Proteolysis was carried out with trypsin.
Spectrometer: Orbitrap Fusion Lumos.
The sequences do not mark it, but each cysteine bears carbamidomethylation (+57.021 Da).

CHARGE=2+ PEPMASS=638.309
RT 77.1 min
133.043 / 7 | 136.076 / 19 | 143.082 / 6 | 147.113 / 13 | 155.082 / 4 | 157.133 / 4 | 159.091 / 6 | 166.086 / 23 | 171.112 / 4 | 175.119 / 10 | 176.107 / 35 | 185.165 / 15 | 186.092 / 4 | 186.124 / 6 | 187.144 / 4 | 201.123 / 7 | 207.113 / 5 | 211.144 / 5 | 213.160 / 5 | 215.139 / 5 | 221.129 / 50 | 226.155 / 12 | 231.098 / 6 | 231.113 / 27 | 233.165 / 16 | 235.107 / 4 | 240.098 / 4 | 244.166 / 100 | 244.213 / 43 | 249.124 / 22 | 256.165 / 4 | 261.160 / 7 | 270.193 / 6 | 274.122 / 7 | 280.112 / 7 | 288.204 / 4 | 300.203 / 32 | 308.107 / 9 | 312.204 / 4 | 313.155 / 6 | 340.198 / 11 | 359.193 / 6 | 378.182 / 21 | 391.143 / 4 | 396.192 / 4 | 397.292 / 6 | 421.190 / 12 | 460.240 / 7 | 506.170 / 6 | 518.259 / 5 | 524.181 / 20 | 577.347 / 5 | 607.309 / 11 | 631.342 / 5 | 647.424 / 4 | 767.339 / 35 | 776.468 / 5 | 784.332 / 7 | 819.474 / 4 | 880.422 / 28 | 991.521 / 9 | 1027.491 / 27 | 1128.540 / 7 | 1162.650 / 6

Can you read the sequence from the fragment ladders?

From precursor m/z 638.309 and charge 2+, the neutral mass comes to 1274.603 Da.

y series, read from the C-terminus, beginning at water plus a proton (19.018):
y1 147.113: +128.095 = K
y2 244.166: +97.053 = P
y3 359.193: +115.027 = D
y4 460.240: +101.047 = T
y5 607.309: +147.069 = F
y6 767.339: +160.030 = C(+57.02)
y7 880.422: +113.083 = L/I
y8 1027.491: +147.069 = F
y9 1128.540: +101.049 = T
Final y -> MH+: 147.07 = F

b series, read from the N-terminus, starting from a proton (1.007):
b2 249.124: +248.117 = a gap consistent with F + T
b3 396.192: +147.068 = F

The matched sequence, FTFLCFTDPK, has a theoretical mass of 1274.601 Da. The mass differences alone cannot distinguish L from I.

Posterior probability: 99%
Fragment assignments:
mz,ion
244.166,y2
221.129,a2
767.339,y6
880.422,y7
1027.491,y8
231.113,b2-18
249.124,b2
378.182,b3-18
524.181,CFTD internal
233.165,FL-28 internal
147.113,y1
421.190,FLC internal
226.155,y2-18
607.309,y5
308.107,CF internal
133.043,Imm-C(cam)
1128.540,y9
274.122,LC internal
261.160,FL internal
280.112,CF-28 internal
460.240,y4
359.193,y3
396.192,b3